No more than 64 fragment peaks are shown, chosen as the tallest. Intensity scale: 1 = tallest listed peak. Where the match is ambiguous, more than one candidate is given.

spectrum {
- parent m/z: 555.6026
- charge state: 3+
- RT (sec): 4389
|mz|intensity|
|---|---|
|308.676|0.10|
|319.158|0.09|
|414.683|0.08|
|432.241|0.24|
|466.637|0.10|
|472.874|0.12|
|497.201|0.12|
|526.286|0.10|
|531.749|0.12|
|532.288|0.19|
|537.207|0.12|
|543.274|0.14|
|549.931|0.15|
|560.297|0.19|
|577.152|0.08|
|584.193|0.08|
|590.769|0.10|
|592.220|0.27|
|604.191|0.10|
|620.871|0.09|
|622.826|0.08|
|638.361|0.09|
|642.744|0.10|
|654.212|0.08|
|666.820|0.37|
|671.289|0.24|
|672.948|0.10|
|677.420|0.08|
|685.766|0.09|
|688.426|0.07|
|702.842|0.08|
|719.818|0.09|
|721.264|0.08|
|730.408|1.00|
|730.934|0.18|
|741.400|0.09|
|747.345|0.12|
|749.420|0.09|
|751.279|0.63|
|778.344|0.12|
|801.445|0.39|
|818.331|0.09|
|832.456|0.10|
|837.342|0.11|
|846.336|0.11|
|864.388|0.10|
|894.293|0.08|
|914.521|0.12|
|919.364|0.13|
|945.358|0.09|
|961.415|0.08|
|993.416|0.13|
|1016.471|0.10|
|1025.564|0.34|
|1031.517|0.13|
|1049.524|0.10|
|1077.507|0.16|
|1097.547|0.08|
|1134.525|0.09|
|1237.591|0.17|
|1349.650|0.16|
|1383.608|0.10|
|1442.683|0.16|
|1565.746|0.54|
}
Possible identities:
1. VSEGGPAEIAGLQIGDK and an aluminium ion in place of three protons (+23.958 Da), position not fixed by the fragments, 0.90
From protein: Tax1-binding protein 3 (TAX1BP3, O14907)
What each peak is: [(319.158, "y3"), (432.241, "y4"), (560.297, "y5"), (730.408, "y7"), (801.445, "y8"), (914.521, "y9"), (1349.650, "y14"), (1565.746, "y16"), (751.279, "b8"), (543.274, "y5-NH3"), (1049.524, "y10-H2O"), (666.820, "y14-NH3^2"), (846.336, "b9-H2O"), (549.931, "parent-NH3^3")]

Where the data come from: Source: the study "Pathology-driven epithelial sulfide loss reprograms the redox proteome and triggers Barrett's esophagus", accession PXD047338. Taxonomy: Homo sapiens. Conditions of this sample: material: esophageal biopsy. Digestion of the proteins employed trypsin. Source instrument: timsTOF Pro 2.